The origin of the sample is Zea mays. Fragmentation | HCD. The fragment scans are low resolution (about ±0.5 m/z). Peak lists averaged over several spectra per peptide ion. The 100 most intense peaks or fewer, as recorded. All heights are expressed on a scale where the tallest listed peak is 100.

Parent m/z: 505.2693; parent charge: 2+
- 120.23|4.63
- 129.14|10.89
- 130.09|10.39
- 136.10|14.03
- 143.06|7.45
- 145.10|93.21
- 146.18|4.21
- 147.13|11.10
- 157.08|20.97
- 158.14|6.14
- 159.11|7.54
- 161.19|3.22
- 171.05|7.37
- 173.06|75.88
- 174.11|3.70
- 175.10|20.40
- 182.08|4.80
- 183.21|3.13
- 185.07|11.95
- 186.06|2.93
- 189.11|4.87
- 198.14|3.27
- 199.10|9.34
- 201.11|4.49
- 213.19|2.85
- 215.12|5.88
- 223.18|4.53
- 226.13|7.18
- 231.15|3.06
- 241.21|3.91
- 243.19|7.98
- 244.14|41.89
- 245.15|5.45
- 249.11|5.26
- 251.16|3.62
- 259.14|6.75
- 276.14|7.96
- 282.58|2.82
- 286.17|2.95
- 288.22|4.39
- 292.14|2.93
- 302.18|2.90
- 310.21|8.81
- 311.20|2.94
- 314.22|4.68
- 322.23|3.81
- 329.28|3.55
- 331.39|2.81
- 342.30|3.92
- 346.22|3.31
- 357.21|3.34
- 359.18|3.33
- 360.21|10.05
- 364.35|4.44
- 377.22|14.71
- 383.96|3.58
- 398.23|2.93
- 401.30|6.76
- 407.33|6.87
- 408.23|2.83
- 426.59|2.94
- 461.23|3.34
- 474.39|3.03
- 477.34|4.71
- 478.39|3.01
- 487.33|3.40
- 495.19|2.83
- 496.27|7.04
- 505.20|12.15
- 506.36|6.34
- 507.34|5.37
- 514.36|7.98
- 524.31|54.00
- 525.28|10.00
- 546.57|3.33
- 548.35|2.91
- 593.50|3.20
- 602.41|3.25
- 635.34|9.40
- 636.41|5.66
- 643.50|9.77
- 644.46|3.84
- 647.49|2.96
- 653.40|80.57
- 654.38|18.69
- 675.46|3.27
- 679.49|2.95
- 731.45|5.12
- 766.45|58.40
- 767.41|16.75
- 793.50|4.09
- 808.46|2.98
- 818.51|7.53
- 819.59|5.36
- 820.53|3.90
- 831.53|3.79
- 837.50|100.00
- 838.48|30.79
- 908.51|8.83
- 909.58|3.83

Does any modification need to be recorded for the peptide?
None.

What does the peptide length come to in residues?
The peptide has 9 residues.

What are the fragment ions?
175.10 y1+ +R, 276.14 y2+ +T, 377.22 y3+ +T, 524.31 y4+ +F, 653.40 y5+ +E, 766.45 y6+ +L, 837.50 y7+ +A, 908.51 y8+ +A, 173.06 b2+ +TA, 244.14 b3+ +A, 357.21 b4+ +L, 157.08 y1-H2O+, 259.14 y2-NH3+, 360.21 y3-NH3+, 635.34 y5-H2O+, 226.13 b3-H2O+, 145.10 a2+, 525.28 y4+ isotope, 654.38 y5+ isotope, 767.41 y6+ isotope, 838.48 y7+ isotope, 909.58 y8+ isotope

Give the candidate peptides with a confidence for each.
1. TAALEFTTR | confident